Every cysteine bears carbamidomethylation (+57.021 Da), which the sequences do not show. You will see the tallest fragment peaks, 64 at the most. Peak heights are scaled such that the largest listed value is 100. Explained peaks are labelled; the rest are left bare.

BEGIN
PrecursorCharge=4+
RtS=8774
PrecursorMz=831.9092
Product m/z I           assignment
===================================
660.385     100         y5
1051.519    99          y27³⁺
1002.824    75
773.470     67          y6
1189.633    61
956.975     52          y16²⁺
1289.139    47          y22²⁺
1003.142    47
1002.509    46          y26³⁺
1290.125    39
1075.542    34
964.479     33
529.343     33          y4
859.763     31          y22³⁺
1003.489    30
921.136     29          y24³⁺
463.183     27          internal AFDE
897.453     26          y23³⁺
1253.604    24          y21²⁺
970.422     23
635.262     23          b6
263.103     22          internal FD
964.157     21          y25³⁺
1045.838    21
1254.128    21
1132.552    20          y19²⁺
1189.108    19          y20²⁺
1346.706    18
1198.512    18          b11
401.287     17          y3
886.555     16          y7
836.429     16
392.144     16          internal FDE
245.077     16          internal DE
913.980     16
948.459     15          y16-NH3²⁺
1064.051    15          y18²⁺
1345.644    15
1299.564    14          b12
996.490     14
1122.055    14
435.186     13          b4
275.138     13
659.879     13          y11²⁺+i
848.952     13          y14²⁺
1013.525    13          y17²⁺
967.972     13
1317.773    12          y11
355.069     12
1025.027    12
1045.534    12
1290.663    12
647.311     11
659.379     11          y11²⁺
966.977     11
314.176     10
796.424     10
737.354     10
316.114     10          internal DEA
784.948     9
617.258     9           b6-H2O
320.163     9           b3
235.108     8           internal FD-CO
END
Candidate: TAFDEAIAELDTLSEESYKDSTLIMQLLR with a sodium ion in place of a proton (+21.982 Da); the site is not settled
Est. probability: 90%
Lower-ranked matches: n/a
From protein: 14-3-3 protein zeta/delta (Ywhaz, G3HKZ1)
Residues: 194-222
Species: Cricetulus griseus

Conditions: Sample species: Cricetulus griseus. Digestion protease: trypsin. Instrument and fragmentation method: Orbitrap Eclipse, HCD.